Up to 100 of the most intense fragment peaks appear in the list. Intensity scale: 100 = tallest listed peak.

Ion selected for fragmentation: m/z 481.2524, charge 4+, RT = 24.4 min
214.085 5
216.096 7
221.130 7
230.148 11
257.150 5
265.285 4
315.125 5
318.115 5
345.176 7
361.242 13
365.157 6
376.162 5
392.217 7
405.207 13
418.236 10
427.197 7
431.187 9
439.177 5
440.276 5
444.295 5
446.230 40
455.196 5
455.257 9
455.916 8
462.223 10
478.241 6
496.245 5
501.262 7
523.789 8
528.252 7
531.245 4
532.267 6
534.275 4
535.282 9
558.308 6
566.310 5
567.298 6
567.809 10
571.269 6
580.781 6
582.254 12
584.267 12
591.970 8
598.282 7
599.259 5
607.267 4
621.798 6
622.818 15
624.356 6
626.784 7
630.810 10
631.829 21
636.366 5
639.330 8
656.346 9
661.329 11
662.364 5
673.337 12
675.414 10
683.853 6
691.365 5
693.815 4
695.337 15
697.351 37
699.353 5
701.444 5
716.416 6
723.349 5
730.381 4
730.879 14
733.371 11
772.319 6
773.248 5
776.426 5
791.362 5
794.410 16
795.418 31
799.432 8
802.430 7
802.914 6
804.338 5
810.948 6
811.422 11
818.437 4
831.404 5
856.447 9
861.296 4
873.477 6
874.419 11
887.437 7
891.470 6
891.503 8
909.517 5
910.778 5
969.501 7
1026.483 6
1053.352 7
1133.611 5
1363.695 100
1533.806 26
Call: ITSSGITESHPHNVTITK (prob. 0.99)
Modified residues: none | Molecular formula: C82H136N24O29 | Calculated monoisotopic mass: 1920.9905 Da | Precursor mass error: -5.2 ppm | Intensity explained: 33% | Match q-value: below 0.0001 | Source protein: Inosine-5'-monophosphate dehydrogenase (guaB, A0A1M7C5P0) | Organism: Flavobacterium johnsoniae | Neutral mass: 1920.980 Da | Order not fixed by the main ion series: I1-S4, P11-H12, N13-T15, I16-K18
Fragment assignments: 230.148 y2-H2O | 345.176 int(SSGI) | 361.242 y3 | 446.230 b5 | 455.257 y8++ | 523.789 y9++ | 558.308 y10-H2O++ | 567.298 y10++ | 622.818 y11-H2O++ | 631.829 y11++ | 662.364 int(PHNVTI) | 673.337 y12-H2O++ | 675.414 y6 | 730.381 y13-NH3++ | 891.503 y8-H2O | 909.517 y8 | 1133.611 y10 | 1363.695 y12 | 1533.806 y14

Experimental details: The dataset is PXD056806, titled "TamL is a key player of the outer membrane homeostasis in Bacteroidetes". Sample organism: Flavobacterium johnsoniae. The sample: medium: CYE medium. Enzymatic digestion was performed using trypsin. What were the spectra measured on? timsTOF Pro.